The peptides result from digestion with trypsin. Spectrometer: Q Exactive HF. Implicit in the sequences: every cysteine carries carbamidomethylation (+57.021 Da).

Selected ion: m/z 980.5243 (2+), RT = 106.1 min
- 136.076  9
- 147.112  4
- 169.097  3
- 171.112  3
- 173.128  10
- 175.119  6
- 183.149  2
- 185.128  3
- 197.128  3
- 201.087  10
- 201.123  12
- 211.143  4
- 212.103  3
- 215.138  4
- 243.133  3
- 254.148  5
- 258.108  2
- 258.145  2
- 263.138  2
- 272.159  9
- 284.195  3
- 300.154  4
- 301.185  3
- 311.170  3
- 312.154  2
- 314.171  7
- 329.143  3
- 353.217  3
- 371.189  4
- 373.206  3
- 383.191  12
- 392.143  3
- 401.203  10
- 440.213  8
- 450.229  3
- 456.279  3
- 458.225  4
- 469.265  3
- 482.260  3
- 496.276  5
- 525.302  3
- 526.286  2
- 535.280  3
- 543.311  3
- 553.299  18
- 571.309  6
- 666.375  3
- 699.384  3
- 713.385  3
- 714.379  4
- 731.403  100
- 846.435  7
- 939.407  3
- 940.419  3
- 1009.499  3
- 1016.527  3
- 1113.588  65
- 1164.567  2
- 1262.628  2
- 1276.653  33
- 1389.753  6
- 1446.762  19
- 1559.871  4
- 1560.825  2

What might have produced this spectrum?
SIAELGIYPAVDPLASTSR
Conf.: secure, 99%
Other contenders: nothing close

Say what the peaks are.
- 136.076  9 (immonium Y)
- 147.112  4 (none)
- 169.097  3 (internal PA)
- 171.112  3 (internal LG)
- 173.128  10 (a2)
- 175.119  6 (y1)
- 183.149  2 (internal PL-CO)
- 185.128  3 (internal IA)
- 197.128  3 (none)
- 201.087  10 (internal AE)
- 201.123  12 (b2)
- 211.143  4 (internal PL)
- 212.103  3 (none)
- 215.138  4 (internal EL-CO)
- 243.133  3 (internal EL)
- 254.148  5 (b3-H2O)
- 258.108  2 (none)
- 258.145  2 (none)
- 263.138  2 (none)
- 272.159  9 (b3)
- 284.195  3 (internal LGI)
- 300.154  4 (internal ELG)
- 301.185  3 (none)
- 311.170  3 (none)
- 312.154  2 (internal VDP)
- 314.171  7 (internal IAE)
- 329.143  3 (none)
- 353.217  3 (none)
- 371.189  4 (none)
- 373.206  3 (a4)
- 383.191  12 (b4-H2O)
- 392.143  3 (none)
- 401.203  10 (b4)
- 440.213  8 (none)
- 450.229  3 (y4)
- 456.279  3 (none)
- 458.225  4 (none)
- 469.265  3 (none)
- 482.260  3 (none)
- 496.276  5 (b5-H2O)
- 525.302  3 (none)
- 526.286  2 (none)
- 535.280  3 (none)
- 543.311  3 (a6)
- 553.299  18 (b6-H2O)
- 571.309  6 (b6)
- 666.375  3 (b7-H2O)
- 699.384  3 (none)
- 713.385  3 (y7-H2O)
- 714.379  4 (y7-NH3)
- 731.403  100 (y7)
- 846.435  7 (y8)
- 939.407  3 (none)
- 940.419  3 (none)
- 1009.499  3 (none)
- 1016.527  3 (y10)
- 1113.588  65 (y11)
- 1164.567  2 (none)
- 1262.628  2 (none)
- 1276.653  33 (y12)
- 1389.753  6 (y13)
- 1446.762  19 (y14)
- 1559.871  4 (none)
- 1560.825  2 (none)

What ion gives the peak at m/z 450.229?
m/z 450.229 corresponds to y4, i.e. the last 4 residues (STSR), charge 1+.

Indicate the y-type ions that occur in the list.
y1, y4, y7, y8, y10, y11, y12, y13 and y14.